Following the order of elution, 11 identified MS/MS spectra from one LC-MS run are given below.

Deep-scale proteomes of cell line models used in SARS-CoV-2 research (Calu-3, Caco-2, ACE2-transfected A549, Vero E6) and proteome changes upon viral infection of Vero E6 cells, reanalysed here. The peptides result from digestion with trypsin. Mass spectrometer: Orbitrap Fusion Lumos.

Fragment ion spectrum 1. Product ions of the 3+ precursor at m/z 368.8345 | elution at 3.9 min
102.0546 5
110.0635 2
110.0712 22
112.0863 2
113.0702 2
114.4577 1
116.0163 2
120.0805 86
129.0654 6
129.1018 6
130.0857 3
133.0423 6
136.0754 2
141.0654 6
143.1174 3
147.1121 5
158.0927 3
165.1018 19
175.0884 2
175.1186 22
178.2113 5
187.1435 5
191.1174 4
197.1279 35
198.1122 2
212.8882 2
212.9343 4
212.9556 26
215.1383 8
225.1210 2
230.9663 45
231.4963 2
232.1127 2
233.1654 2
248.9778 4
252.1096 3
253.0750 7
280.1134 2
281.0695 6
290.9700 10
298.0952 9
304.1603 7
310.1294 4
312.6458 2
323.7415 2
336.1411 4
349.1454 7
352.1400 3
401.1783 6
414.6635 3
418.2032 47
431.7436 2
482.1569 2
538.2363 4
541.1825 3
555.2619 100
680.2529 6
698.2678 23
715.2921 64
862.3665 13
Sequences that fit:
* ELFC[Carbamidomethyl]HNER [99%]
Annotated peaks:
102.0546 5 a1
110.0635 2 none
110.0712 22 H immonium
112.0863 2 R-NH3 immonium
113.0702 2 none
114.4577 1 none
116.0163 2 none
120.0805 86 F immonium
129.0654 6 none
129.1018 6 none
130.0857 3 none
133.0423 6 C(cam) immonium
136.0754 2 none
141.0654 6 none
143.1174 3 none
147.1121 5 none
158.0927 3 y1-NH3
165.1018 19 none
175.0884 2 none
175.1186 22 y1
178.2113 5 none
187.1435 5 none
191.1174 4 none
197.1279 35 none
198.1122 2 none
212.8882 2 none
212.9343 4 none
212.9556 26 none
215.1383 8 a2
225.1210 2 b2-H2O
230.9663 45 none
231.4963 2 none
232.1127 2 none
233.1654 2 none
248.9778 4 none
252.1096 3 internal HN
253.0750 7 none
280.1134 2 none
281.0695 6 none
290.9700 10 none
298.0952 9 internal C[Carbamidomethyl]H
304.1603 7 y2
310.1294 4 none
312.6458 2 none
323.7415 2 none
336.1411 4 none
349.1454 7 y5-H2O^2+
352.1400 3 none
401.1783 6 none
414.6635 3 none
418.2032 47 y3
431.7436 2 none
482.1569 2 none
538.2363 4 y4-NH3
541.1825 3 internal C[Carbamidomethyl]HNE
555.2619 100 y4
680.2529 6 none
698.2678 23 y5-NH3
715.2921 64 y5
862.3665 13 y6

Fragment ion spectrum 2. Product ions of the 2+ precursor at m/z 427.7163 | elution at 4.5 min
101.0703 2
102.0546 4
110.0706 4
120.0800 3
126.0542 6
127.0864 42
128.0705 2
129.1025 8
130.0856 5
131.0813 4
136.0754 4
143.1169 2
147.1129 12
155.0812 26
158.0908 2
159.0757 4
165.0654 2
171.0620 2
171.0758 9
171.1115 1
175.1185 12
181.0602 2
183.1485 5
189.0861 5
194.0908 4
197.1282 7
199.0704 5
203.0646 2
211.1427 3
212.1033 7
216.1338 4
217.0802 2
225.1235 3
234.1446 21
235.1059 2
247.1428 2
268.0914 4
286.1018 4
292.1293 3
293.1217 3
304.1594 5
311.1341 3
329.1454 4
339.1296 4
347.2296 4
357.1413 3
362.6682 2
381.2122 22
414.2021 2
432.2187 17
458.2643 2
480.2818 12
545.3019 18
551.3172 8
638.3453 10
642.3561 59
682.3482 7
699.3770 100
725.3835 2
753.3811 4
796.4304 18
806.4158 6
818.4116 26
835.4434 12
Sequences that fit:
* ESSAVFSK [99%]
Annotated peaks:
101.0703 2 none
102.0546 4 a1
110.0706 4 none
120.0800 3 F immonium
126.0542 6 none
127.0864 42 none
128.0705 2 none
129.1025 8 y1-H2O
130.0856 5 y1-NH3
131.0813 4 none
136.0754 4 none
143.1169 2 none
147.1129 12 y1
155.0812 26 none
158.0908 2 none
159.0757 4 none
165.0654 2 none
171.0620 2 none
171.0758 9 none
171.1115 1 none
175.1185 12 none
181.0602 2 none
183.1485 5 none
189.0861 5 a2
194.0908 4 none
197.1282 7 none
199.0704 5 b2-H2O
203.0646 2 none
211.1427 3 none
212.1033 7 none
216.1338 4 y2-H2O
217.0802 2 b2
225.1235 3 none
234.1446 21 y2
235.1059 2 none
247.1428 2 none
268.0914 4 none
286.1018 4 b3-H2O
292.1293 3 none
293.1217 3 none
304.1594 5 none
311.1341 3 none
329.1454 4 none
339.1296 4 none
347.2296 4 none
357.1413 3 b4-H2O
362.6682 2 none
381.2122 22 y3
414.2021 2 none
432.2187 17 none
458.2643 2 none
480.2818 12 y4
545.3019 18 none
551.3172 8 y5
638.3453 10 y6
642.3561 59 none
682.3482 7 none
699.3770 100 none
725.3835 2 y7
753.3811 4 none
796.4304 18 none
806.4158 6 none
818.4116 26 none
835.4434 12 none

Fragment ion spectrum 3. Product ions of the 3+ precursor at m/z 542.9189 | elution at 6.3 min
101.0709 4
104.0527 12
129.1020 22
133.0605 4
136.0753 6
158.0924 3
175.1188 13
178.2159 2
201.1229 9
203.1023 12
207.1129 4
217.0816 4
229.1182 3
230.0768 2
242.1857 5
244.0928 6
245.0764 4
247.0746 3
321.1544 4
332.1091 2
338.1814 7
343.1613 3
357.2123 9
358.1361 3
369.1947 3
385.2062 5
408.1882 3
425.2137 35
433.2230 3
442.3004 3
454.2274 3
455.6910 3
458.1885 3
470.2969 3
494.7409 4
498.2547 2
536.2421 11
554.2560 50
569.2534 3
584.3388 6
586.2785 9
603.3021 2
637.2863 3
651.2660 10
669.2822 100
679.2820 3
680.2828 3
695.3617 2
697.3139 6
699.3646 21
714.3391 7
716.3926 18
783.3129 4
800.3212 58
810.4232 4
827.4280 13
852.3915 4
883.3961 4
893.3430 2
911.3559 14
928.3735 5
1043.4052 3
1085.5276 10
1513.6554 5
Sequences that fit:
* IKDINDQM[Oxidation]DESFR [99%]
Annotated peaks:
101.0709 4 Q immonium
104.0527 12 M immonium
129.1020 22 none
133.0605 4 none
136.0753 6 none
158.0924 3 y1-NH3
175.1188 13 y1
178.2159 2 none
201.1229 9 none
203.1023 12 none
207.1129 4 none
217.0816 4 none
229.1182 3 none
230.0768 2 none
242.1857 5 b2
244.0928 6 none
245.0764 4 none
247.0746 3 none
321.1544 4 none
332.1091 2 internal DES
338.1814 7 none
343.1613 3 internal DIN
357.2123 9 b3
358.1361 3 internal NDQ
369.1947 3 none
385.2062 5 none
408.1882 3 none
425.2137 35 none
433.2230 3 none
442.3004 3 a4
454.2274 3 none
455.6910 3 y7-H2O^2+
458.1885 3 internal DIND
470.2969 3 b4
494.7409 4 none
498.2547 2 none
536.2421 11 b9-H2O^2+
554.2560 50 none
569.2534 3 none
584.3388 6 b5
586.2785 9 none
603.3021 2 none
637.2863 3 none
651.2660 10 none
669.2822 100 none
679.2820 3 none
680.2828 3 none
695.3617 2 none
697.3139 6 none
699.3646 21 b6
714.3391 7 none
716.3926 18 none
783.3129 4 none
800.3212 58 y6
810.4232 4 none
827.4280 13 b7
852.3915 4 none
883.3961 4 none
893.3430 2 none
911.3559 14 y7-NH3
928.3735 5 y7
1043.4052 3 y8
1085.5276 10 none
1513.6554 5 y12

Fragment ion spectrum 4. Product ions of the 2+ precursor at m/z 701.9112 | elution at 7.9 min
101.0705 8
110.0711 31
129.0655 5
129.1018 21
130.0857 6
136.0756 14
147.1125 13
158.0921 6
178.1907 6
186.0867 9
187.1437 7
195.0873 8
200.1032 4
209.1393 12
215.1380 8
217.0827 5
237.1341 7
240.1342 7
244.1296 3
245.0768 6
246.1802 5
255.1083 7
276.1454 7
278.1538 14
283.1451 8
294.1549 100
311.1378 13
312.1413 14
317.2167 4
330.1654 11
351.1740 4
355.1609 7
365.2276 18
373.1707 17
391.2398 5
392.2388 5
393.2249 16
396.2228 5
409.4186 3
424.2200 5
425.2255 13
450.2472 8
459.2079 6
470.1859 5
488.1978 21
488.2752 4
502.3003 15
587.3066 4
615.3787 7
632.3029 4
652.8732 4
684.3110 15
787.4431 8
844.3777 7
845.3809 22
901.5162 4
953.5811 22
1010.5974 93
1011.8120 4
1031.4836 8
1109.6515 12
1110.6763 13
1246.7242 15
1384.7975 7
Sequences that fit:
* VGHVGPLQIGQAVK [99%]
Annotated peaks:
101.0705 8 Q immonium
110.0711 31 H immonium
129.0655 5 none
129.1018 21 a2
130.0857 6 y1-NH3
136.0756 14 none
147.1125 13 y1
158.0921 6 internal GQ-CO
178.1907 6 none
186.0867 9 internal GQ
187.1437 7 none
195.0873 8 internal GH
200.1032 4 internal QA
209.1393 12 internal HV-CO
215.1380 8 none
217.0827 5 none
237.1341 7 internal HV
240.1342 7 none
244.1296 3 none
245.0768 6 none
246.1802 5 y2
255.1083 7 none
276.1454 7 b3-H2O
278.1538 14 none
283.1451 8 none
294.1549 100 b3
311.1378 13 none
312.1413 14 none
317.2167 4 y3
330.1654 11 none
351.1740 4 internal GHVG
355.1609 7 none
365.2276 18 a4
373.1707 17 none
391.2398 5 none
392.2388 5 none
393.2249 16 b4
396.2228 5 internal GPLQ
409.4186 3 none
424.2200 5 none
425.2255 13 none
450.2472 8 b5
459.2079 6 none
470.1859 5 none
488.1978 21 none
488.2752 4 none
502.3003 15 y5
587.3066 4 none
615.3787 7 y6
632.3029 4 none
652.8732 4 none
684.3110 15 none
787.4431 8 none
844.3777 7 none
845.3809 22 none
901.5162 4 b9
953.5811 22 y9
1010.5974 93 y10
1011.8120 4 none
1031.4836 8 none
1109.6515 12 y11
1110.6763 13 none
1246.7242 15 y12
1384.7975 7 none

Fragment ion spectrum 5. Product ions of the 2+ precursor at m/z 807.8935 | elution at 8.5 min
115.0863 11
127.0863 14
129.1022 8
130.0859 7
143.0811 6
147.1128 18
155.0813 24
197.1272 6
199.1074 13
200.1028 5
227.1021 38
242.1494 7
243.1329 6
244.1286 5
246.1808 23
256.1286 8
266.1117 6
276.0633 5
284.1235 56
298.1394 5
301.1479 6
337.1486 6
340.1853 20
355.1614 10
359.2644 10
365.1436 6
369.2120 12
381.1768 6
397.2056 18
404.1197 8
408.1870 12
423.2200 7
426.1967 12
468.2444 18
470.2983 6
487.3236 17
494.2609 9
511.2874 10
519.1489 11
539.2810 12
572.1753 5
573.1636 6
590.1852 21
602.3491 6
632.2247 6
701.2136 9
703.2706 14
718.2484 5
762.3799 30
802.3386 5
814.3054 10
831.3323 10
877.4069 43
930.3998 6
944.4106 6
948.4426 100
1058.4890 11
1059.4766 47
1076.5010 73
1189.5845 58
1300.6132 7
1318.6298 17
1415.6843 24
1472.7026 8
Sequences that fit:
* AAGPELQADC[Carbamidomethyl]DQIVK [99%]
Annotated peaks:
115.0863 11 a2
127.0863 14 internal GP-CO
129.1022 8 y1-H2O
130.0859 7 y1-NH3
143.0811 6 b2
147.1128 18 y1
155.0813 24 internal GP
197.1272 6 none
199.1074 13 internal PE-CO
200.1028 5 b3
227.1021 38 internal PE
242.1494 7 internal LQ
243.1329 6 internal EL
244.1286 5 none
246.1808 23 y2
256.1286 8 none
266.1117 6 internal GPE-H2O
276.0633 5 internal DC[Carbamidomethyl]
284.1235 56 internal GPE
298.1394 5 none
301.1479 6 none
337.1486 6 none
340.1853 20 internal PEL
355.1614 10 internal AGPE
359.2644 10 y3
365.1436 6 none
369.2120 12 none
381.1768 6 none
397.2056 18 internal GPEL
404.1197 8 internal C[Carbamidomethyl]DQ
408.1870 12 b5-H2O
423.2200 7 none
426.1967 12 b5
468.2444 18 internal PELQ
470.2983 6 y4-NH3
487.3236 17 y4
494.2609 9 none
511.2874 10 a6
519.1489 11 internal DC[Carbamidomethyl]DQ
539.2810 12 b6
572.1753 5 none
573.1636 6 none
590.1852 21 none
602.3491 6 y5
632.2247 6 none
701.2136 9 none
703.2706 14 none
718.2484 5 none
762.3799 30 y6
802.3386 5 none
814.3054 10 none
831.3323 10 none
877.4069 43 y7
930.3998 6 none
944.4106 6 none
948.4426 100 y8
1058.4890 11 y9-H2O
1059.4766 47 y9-NH3
1076.5010 73 y9
1189.5845 58 y10
1300.6132 7 y11-H2O
1318.6298 17 y11
1415.6843 24 y12
1472.7026 8 y13

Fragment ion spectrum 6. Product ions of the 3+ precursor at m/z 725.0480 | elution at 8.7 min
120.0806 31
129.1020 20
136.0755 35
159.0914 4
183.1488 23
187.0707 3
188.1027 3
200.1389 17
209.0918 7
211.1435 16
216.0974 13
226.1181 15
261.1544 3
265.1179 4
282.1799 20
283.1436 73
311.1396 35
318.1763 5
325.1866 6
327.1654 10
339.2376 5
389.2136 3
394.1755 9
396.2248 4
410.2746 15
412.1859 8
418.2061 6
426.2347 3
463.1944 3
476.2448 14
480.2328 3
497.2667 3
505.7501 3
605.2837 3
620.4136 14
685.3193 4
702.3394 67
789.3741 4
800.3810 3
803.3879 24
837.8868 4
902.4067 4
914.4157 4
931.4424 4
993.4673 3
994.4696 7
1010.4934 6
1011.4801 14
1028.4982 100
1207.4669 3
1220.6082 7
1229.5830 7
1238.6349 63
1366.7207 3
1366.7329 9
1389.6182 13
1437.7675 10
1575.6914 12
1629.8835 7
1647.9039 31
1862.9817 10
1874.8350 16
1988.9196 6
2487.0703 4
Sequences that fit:
* FYTNPIAKPIPQTPESAGNK [99%]
Annotated peaks:
120.0806 31 F immonium
129.1020 20 y1-H2O
136.0755 35 Y immonium
159.0914 4 none
183.1488 23 internal PI-CO
187.0707 3 none
188.1027 3 internal TN-CO
200.1389 17 internal AK
209.0918 7 none
211.1435 16 internal PI
216.0974 13 internal TN
226.1181 15 internal PQ
261.1544 3 y2
265.1179 4 internal YT
282.1799 20 internal PIA
283.1436 73 a2
311.1396 35 b2
318.1763 5 y3
325.1866 6 internal NPI
327.1654 10 internal PQT
339.2376 5 internal KPI
389.2136 3 y4
394.1755 9 b3-H2O
396.2248 4 internal NPIA
410.2746 15 internal PIAK
412.1859 8 b3
418.2061 6 none
426.2347 3 internal TNPI
463.1944 3 none
476.2448 14 y5
480.2328 3 none
497.2667 3 none
505.7501 3 y10-H2O^2+
605.2837 3 y6
620.4136 14 internal PIAKPI
685.3193 4 y7-NH3
702.3394 67 y7
789.3741 4 none
800.3810 3 none
803.3879 24 y8
837.8868 4 none
902.4067 4 none
914.4157 4 y9-NH3
931.4424 4 y9
993.4673 3 none
994.4696 7 none
1010.4934 6 y10-H2O
1011.4801 14 y10-NH3
1028.4982 100 y10
1207.4669 3 none
1220.6082 7 none
1229.5830 7 none
1238.6349 63 y12
1366.7207 3 none
1366.7329 9 y13
1389.6182 13 none
1437.7675 10 y14
1575.6914 12 none
1629.8835 7 y16-H2O
1647.9039 31 y16
1862.9817 10 y18
1874.8350 16 none
1988.9196 6 none
2487.0703 4 none

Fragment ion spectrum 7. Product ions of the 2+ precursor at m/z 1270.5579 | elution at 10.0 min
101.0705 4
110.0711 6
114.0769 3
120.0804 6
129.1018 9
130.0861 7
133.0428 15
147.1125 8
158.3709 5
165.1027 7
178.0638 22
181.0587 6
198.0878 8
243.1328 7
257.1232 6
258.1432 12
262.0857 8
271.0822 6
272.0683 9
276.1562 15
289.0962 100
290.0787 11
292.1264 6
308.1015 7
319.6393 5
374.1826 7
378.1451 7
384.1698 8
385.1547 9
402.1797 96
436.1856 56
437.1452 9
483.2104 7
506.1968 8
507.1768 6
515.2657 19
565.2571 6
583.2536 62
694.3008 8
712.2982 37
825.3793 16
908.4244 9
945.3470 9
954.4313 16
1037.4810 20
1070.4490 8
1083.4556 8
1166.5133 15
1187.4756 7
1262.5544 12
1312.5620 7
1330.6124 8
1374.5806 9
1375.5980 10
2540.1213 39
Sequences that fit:
* C[Carbamidomethyl]QLLQQHEEYQEELEFC[Carbamidomethyl]EK [99%]
Annotated peaks:
101.0705 4 Q immonium
110.0711 6 H immonium
114.0769 3 none
120.0804 6 F immonium
129.1018 9 y1-H2O
130.0861 7 y1-NH3
133.0428 15 a1
147.1125 8 y1
158.3709 5 none
165.1027 7 none
178.0638 22 none
181.0587 6 none
198.0878 8 none
243.1328 7 internal EL
257.1232 6 internal QQ
258.1432 12 y2-H2O
262.0857 8 internal C[Carbamidomethyl]E-CO
271.0822 6 b2-H2O
272.0683 9 b2-NH3
276.1562 15 y2
289.0962 100 b2
290.0787 11 internal C[Carbamidomethyl]E
292.1264 6 internal YQ
308.1015 7 none
319.6393 5 none
374.1826 7 a3
378.1451 7 none
384.1698 8 b3-H2O
385.1547 9 b3-NH3
402.1797 96 b3
436.1856 56 y3
437.1452 9 internal EFC[Carbamidomethyl]
483.2104 7 none
506.1968 8 none
507.1768 6 none
515.2657 19 b4
565.2571 6 none
583.2536 62 y4
694.3008 8 none
712.2982 37 y5
825.3793 16 y6
908.4244 9 b7
945.3470 9 none
954.4313 16 y7
1037.4810 20 b8
1070.4490 8 none
1083.4556 8 y8
1166.5133 15 b9
1187.4756 7 none
1262.5544 12 none
1312.5620 7 b10-NH3
1330.6124 8 none
1374.5806 9 y10
1375.5980 10 none
2540.1213 39 none

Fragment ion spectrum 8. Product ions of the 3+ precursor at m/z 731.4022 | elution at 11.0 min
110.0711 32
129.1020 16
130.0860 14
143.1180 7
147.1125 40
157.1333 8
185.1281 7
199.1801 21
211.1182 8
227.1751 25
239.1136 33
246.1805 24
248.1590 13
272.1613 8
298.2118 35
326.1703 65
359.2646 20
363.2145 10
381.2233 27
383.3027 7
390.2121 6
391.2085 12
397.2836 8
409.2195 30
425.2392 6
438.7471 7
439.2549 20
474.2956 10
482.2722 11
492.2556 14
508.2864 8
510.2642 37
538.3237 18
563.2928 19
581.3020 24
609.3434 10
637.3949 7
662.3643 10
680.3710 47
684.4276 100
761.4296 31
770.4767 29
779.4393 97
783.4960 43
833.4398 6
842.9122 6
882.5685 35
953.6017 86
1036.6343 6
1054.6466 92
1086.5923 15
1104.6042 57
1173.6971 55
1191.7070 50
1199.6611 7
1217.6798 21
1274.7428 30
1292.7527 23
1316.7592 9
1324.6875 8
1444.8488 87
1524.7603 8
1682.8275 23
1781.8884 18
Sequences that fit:
* ILAIVGTAESNSEHPLGAAITK [90%]
Annotated peaks:
110.0711 32 H immonium
129.1020 16 y1-H2O
130.0860 14 y1-NH3
143.1180 7 none
147.1125 40 y1
157.1333 8 none
185.1281 7 none
199.1801 21 a2
211.1182 8 none
227.1751 25 b2
239.1136 33 none
246.1805 24 none
248.1590 13 y2
272.1613 8 y6-NH3^2+
298.2118 35 b3
326.1703 65 none
359.2646 20 none
363.2145 10 none
381.2233 27 none
383.3027 7 none
390.2121 6 none
391.2085 12 none
397.2836 8 none
409.2195 30 none
425.2392 6 none
438.7471 7 none
439.2549 20 none
474.2956 10 none
482.2722 11 none
492.2556 14 none
508.2864 8 none
510.2642 37 none
538.3237 18 none
563.2928 19 none
581.3020 24 none
609.3434 10 none
637.3949 7 none
662.3643 10 none
680.3710 47 none
684.4276 100 none
761.4296 31 none
770.4767 29 y8
779.4393 97 none
783.4960 43 none
833.4398 6 none
842.9122 6 none
882.5685 35 none
953.6017 86 none
1036.6343 6 none
1054.6466 92 none
1086.5923 15 none
1104.6042 57 none
1173.6971 55 none
1191.7070 50 none
1199.6611 7 none
1217.6798 21 none
1274.7428 30 none
1292.7527 23 none
1316.7592 9 none
1324.6875 8 y13
1444.8488 87 none
1524.7603 8 y15
1682.8275 23 y17
1781.8884 18 y18

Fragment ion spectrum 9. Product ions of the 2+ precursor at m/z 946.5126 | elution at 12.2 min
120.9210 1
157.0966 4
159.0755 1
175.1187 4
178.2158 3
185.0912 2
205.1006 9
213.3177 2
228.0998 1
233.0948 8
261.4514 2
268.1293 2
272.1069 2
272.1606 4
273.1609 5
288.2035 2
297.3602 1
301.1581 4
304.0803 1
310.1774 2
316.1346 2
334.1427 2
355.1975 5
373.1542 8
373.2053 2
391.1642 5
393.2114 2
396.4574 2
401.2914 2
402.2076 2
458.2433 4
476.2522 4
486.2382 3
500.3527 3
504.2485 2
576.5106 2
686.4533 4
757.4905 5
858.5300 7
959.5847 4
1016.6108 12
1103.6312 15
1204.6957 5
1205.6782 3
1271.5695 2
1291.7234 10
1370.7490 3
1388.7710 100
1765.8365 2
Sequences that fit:
* TMTGLPSTSGTTASVVIIR [99%]
Annotated peaks:
120.9210 1 none
157.0966 4 internal PS-CO
159.0755 1 internal TG
175.1187 4 y1
178.2158 3 none
185.0912 2 internal PS
205.1006 9 a2
213.3177 2 none
228.0998 1 none
233.0948 8 b2
261.4514 2 none
268.1293 2 none
272.1069 2 none
272.1606 4 internal TGL
273.1609 5 none
288.2035 2 y2
297.3602 1 none
301.1581 4 none
304.0803 1 none
310.1774 2 none
316.1346 2 b3-H2O
334.1427 2 b3
355.1975 5 internal GLPS
373.1542 8 b4-H2O
373.2053 2 none
391.1642 5 b4
393.2114 2 none
396.4574 2 none
401.2914 2 y3
402.2076 2 none
458.2433 4 none
476.2522 4 a5
486.2382 3 b5-H2O
500.3527 3 y4
504.2485 2 b5
576.5106 2 none
686.4533 4 y6
757.4905 5 y7
858.5300 7 y8
959.5847 4 y9
1016.6108 12 y10
1103.6312 15 y11
1204.6957 5 y12
1205.6782 3 none
1271.5695 2 none
1291.7234 10 y13
1370.7490 3 y14-H2O
1388.7710 100 y14
1765.8365 2 none

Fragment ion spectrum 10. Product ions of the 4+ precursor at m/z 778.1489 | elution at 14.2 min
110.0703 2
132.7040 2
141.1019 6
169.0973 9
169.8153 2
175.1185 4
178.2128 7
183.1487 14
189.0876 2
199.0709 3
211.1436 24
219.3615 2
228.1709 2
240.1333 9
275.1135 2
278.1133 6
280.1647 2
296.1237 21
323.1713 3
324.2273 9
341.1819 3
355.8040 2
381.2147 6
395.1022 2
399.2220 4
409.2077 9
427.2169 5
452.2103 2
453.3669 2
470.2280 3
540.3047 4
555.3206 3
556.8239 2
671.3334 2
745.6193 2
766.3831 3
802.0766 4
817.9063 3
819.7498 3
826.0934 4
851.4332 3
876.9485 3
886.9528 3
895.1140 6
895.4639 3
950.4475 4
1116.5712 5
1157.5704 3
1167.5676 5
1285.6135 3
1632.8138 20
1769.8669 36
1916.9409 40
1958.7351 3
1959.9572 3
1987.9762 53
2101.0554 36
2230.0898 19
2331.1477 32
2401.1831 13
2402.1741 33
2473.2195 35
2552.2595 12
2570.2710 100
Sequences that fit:
* ESPLLPAATELAFHTVNC[Carbamidomethyl]SALNAEELRR [90%]
Annotated peaks:
110.0703 2 H immonium
132.7040 2 none
141.1019 6 internal PA-CO
169.0973 9 internal PA
169.8153 2 none
175.1185 4 y1
178.2128 7 none
183.1487 14 internal PL-CO
189.0876 2 a2
199.0709 3 b2-H2O
211.1436 24 internal PL
219.3615 2 none
228.1709 2 none
240.1333 9 internal PAA
275.1135 2 none
278.1133 6 none
280.1647 2 none
296.1237 21 b3-H2O
323.1713 3 none
324.2273 9 internal PLL
341.1819 3 internal PAAT
355.8040 2 none
381.2147 6 none
395.1022 2 none
399.2220 4 a4
409.2077 9 b4-H2O
427.2169 5 b4
452.2103 2 none
453.3669 2 none
470.2280 3 none
540.3047 4 b5
555.3206 3 none
556.8239 2 none
671.3334 2 none
745.6193 2 none
766.3831 3 y13^2+
802.0766 4 none
817.9063 3 none
819.7498 3 none
826.0934 4 none
851.4332 3 none
876.9485 3 none
886.9528 3 none
895.1140 6 y24^3+
895.4639 3 none
950.4475 4 y16-NH3^2+
1116.5712 5 none
1157.5704 3 y20-NH3^2+
1167.5676 5 none
1285.6135 3 none
1632.8138 20 y14
1769.8669 36 y15
1916.9409 40 y16
1958.7351 3 none
1959.9572 3 none
1987.9762 53 y17
2101.0554 36 y18
2230.0898 19 y19
2331.1477 32 y20
2401.1831 13 none
2402.1741 33 y21
2473.2195 35 y22
2552.2595 12 y23-H2O
2570.2710 100 y23

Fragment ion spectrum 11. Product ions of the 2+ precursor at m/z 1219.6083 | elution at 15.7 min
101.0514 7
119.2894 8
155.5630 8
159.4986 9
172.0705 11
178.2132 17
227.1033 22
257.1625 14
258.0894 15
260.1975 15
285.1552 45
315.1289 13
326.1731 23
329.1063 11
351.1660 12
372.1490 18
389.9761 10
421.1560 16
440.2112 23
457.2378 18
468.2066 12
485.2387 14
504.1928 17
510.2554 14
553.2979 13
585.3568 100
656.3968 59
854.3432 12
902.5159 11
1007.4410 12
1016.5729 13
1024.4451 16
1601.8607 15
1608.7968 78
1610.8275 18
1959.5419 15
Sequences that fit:
* AENGLLMTPC[Carbamidomethyl]YTANFVAPEVLK [90%]
Annotated peaks:
101.0514 7 none
119.2894 8 none
155.5630 8 none
159.4986 9 none
172.0705 11 internal NG
178.2132 17 none
227.1033 22 internal PE
257.1625 14 none
258.0894 15 internal PC[Carbamidomethyl]
260.1975 15 y2
285.1552 45 internal NGL
315.1289 13 b3
326.1731 23 none
329.1063 11 none
351.1660 12 none
372.1490 18 b4
389.9761 10 none
421.1560 16 none
440.2112 23 none
457.2378 18 a5
468.2066 12 b5-NH3
485.2387 14 b5
504.1928 17 none
510.2554 14 none
553.2979 13 none
585.3568 100 y5
656.3968 59 y6
854.3432 12 none
902.5159 11 none
1007.4410 12 none
1016.5729 13 y9
1024.4451 16 none
1601.8607 15 none
1608.7968 78 y14
1610.8275 18 none
1959.5419 15 none